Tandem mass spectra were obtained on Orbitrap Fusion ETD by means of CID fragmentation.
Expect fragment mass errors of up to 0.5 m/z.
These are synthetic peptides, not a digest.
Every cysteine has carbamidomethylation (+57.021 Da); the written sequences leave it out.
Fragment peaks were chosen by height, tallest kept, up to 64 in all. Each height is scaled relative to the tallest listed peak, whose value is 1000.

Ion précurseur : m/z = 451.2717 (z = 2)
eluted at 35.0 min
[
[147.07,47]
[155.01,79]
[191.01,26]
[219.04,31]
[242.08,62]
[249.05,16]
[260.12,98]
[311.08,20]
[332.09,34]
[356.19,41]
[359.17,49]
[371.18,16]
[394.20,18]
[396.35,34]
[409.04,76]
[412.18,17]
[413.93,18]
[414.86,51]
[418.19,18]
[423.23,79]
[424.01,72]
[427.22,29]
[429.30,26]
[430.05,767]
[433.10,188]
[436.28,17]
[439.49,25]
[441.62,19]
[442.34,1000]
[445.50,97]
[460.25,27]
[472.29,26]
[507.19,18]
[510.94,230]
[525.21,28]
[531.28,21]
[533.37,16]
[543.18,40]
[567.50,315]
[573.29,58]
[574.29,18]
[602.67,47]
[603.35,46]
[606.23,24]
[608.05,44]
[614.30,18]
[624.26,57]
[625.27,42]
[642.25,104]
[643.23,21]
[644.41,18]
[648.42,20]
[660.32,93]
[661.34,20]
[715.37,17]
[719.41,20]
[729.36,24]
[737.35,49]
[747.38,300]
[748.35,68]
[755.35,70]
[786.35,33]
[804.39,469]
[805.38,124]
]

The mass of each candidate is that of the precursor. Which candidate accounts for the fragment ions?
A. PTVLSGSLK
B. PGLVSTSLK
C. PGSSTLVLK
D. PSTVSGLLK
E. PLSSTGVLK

Best fit: C

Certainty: near certain
Fragment assignments:
442.34  p-H2O²⁺
430.05  b5
804.39  y8
747.38  y7
805.38  y8 13C
642.25  b7
260.12  y2
660.32  y6
155.01  b2
755.35  b8
748.35  y7 13C
573.29  y5
624.26  b7-H2O
359.17  y3
737.35  b8-H2O
147.07  y1
543.18  b6
786.35  y8-H2O
525.21  b6-H2O
472.29  y4
729.36  y7-H2O
661.34  y6 13C
574.29  y5 13C